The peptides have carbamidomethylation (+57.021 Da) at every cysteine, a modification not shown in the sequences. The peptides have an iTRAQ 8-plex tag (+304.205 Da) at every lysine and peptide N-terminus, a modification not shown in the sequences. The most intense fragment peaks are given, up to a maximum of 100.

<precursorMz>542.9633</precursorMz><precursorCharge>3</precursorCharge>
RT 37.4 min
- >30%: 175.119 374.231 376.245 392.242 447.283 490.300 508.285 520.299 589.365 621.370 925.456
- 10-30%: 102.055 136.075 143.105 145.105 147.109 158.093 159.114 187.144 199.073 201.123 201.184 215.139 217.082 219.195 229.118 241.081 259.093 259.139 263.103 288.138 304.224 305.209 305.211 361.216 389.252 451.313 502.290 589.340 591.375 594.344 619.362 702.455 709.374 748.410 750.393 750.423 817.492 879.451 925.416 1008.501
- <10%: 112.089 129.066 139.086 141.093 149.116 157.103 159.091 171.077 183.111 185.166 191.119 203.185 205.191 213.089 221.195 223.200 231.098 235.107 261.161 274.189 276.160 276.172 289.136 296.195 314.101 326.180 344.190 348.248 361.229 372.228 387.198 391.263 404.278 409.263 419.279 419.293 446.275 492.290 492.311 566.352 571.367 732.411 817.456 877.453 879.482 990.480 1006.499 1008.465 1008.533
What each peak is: y1-NH3 158.093; y1 175.119; y2-NH3 259.139; whole tag 305.211; a1 348.248; y3-NH3 372.228; b1 376.245; y3 389.252; a2 419.293; b2 447.283; y4 490.300; a3 566.352; y5-H2O 571.367; y5 589.365; b3 594.344; y6 702.455; b4 709.374; y7 817.492; b6 925.456
Top candidate: AAFDTDIVTLTR, probability 90%
Modified residues: only the fixed ones
Formula: C65[13C]7H119N18[15N]O23
Bonds covered: 10 of 11
Source protein: Fructose-1,6-bisphosphatase 1 (FBP1, A0ABI7WF20)
Protein's organism: Felis catus
Precursor neutral mass: 1625.868 Da
Stretches of unproven order: L10-T11

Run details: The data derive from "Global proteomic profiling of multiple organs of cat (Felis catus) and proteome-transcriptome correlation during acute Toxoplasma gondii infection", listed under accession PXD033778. Sample source (organism): Felis catus. The sample: time: 7 days post-infection. Proteolysis was carried out with trypsin. Measurements were performed with TripleTOF 5600 as the instrument.